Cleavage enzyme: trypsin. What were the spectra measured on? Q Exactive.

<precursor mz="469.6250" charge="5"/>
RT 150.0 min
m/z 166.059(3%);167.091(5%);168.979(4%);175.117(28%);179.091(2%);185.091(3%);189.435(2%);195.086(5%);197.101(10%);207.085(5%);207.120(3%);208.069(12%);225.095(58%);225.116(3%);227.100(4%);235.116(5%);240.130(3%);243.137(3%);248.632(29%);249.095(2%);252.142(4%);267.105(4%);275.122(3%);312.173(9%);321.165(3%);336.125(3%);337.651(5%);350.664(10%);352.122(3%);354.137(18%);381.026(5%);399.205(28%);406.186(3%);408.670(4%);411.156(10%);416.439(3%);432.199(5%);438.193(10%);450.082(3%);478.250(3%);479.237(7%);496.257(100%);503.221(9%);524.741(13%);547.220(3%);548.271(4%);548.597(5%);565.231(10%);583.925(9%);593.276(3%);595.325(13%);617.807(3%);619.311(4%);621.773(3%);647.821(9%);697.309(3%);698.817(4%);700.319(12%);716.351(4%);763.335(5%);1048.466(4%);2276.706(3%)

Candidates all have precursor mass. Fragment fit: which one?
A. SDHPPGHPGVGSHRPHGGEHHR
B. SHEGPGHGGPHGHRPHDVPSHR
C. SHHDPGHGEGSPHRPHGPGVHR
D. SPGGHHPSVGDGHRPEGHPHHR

Answer: B (SHEGPGHGGPHGHRPHDVPSHR). Matched b and y ions stand at 2 for A, 16 for B, 3 for C and 4 for D.

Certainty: 99%
Annotation:
167.091: int(GH-CO)
175.117: y1
185.091: int(PS)
195.086: int(GH)
197.101: a2
207.085: b2-H2O
207.120: int(PH-CO)
225.095: b2
235.116: int(PH)
248.632: y4^2+
249.095: int(HE-H2O)
267.105: int(HE)
312.173: y2
336.125: b3-H2O
354.137: b3
399.205: y3
408.670: b9^2+
411.156: b4
478.250: y4-H2O
496.257: y4
547.220: b6-H2O
548.271: y15^3+
565.231: b6
583.925: b17^3+
595.325: y5
619.311: y10^2+
647.821: y11^2+
716.351: y12^2+